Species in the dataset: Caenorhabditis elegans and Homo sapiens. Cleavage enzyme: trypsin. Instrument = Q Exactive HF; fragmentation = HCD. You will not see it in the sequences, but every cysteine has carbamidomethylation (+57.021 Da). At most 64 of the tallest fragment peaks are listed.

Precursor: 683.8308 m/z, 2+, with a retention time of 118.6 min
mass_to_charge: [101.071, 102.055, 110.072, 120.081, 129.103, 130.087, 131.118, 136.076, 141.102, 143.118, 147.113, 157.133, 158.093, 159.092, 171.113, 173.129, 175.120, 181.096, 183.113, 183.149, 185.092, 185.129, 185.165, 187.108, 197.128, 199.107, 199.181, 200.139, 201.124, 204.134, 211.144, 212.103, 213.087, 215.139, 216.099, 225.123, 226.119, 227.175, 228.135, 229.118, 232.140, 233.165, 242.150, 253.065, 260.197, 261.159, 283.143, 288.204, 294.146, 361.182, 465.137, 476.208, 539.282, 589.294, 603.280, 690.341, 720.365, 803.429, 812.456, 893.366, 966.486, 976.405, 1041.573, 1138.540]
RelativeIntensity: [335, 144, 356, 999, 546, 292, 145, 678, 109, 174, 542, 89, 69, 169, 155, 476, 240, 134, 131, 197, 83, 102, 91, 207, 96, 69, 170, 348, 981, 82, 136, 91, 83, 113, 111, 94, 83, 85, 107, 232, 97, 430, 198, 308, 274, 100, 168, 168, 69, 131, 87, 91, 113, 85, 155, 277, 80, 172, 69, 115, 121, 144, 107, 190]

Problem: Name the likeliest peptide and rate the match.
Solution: DIGDYLTIDEGR 99%

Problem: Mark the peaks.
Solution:
imm. E 102.055
imm. Y 136.076
y1-NH3 158.093
y1 175.120
a2 201.124
b2 229.118
y2 232.140
y3 361.182
y4 476.208
y5 589.294
y6 690.341
y7 803.429
y8 966.486
y10 1138.540

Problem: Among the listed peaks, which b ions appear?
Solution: b2.

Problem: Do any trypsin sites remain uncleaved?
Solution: Missed cleavages: none.

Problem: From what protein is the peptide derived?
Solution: Myelin regulatory factor homolog 1 (myrf-1, G5EFI7, Caenorhabditis elegans), residues 548 to 559.

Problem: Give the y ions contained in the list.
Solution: y1, y2, y3, y4, y5, y6, y7, y8 and y10.